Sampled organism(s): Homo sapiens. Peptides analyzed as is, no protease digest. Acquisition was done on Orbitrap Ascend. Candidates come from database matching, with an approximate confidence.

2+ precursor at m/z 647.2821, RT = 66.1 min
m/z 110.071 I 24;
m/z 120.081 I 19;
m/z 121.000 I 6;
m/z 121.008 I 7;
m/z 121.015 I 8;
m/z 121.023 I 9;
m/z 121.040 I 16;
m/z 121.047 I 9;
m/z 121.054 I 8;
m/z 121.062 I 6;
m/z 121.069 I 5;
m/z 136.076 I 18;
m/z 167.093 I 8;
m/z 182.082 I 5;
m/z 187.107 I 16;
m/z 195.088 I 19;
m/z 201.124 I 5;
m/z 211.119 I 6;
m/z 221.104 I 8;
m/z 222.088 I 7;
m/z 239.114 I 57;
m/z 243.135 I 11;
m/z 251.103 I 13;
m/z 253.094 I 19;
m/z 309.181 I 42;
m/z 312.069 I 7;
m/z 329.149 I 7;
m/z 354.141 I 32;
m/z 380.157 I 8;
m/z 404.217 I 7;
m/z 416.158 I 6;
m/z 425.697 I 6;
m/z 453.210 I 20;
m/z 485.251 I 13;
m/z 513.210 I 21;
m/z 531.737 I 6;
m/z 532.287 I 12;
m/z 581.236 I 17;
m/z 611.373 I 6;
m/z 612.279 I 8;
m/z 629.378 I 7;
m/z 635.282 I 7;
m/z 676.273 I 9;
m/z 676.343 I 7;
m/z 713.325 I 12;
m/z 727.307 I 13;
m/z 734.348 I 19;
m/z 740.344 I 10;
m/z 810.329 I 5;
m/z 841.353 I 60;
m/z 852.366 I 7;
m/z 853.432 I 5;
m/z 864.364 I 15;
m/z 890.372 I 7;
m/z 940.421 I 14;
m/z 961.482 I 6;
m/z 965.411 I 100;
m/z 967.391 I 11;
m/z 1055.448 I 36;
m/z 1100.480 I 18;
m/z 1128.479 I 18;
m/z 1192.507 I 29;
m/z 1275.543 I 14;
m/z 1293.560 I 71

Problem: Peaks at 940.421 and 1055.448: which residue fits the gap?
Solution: Observed 115.027, residue mass 115.027, matched to aspartate (D).

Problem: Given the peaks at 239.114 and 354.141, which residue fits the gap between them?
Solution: Observed 115.027, residue mass 115.027, matched to aspartate (D).

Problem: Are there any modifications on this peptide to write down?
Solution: No, nothing to report.

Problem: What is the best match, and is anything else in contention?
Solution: THDVPYHDYF (confident)

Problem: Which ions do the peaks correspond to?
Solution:
immonium H 110.071
immonium F 120.081
immonium Y 136.076
a2 211.119
b2-18 221.104
b2 239.114
int. HD 253.094
y2 329.149
b3 354.141
int. YHD 416.158
b7^2 425.697
b4 453.210
int. PYHD 513.210
y4 581.236
int. PYHDY 676.273
b6 713.325
y6 841.353
y7 940.421
b8 965.411
y8 1055.448
a9 1100.480
b9 1128.479
y9 1192.507
precursor 1293.560

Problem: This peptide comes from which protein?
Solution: Protein Aster-B (GRAMD1B, Q3KR37), residues 469 to 478; number of other genes with the same peptide: 1.

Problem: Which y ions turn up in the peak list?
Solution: y2, y4, y6, y7, y8 and y9.

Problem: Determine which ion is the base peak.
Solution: The signal at m/z 965.411 is annotated b8: the first 8 residues (THDVPYHD), charge 1+.

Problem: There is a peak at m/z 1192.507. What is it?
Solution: That's y9 at m/z 1192.507, in other words the last 9 residues (HDVPYHDYF), charge 1+.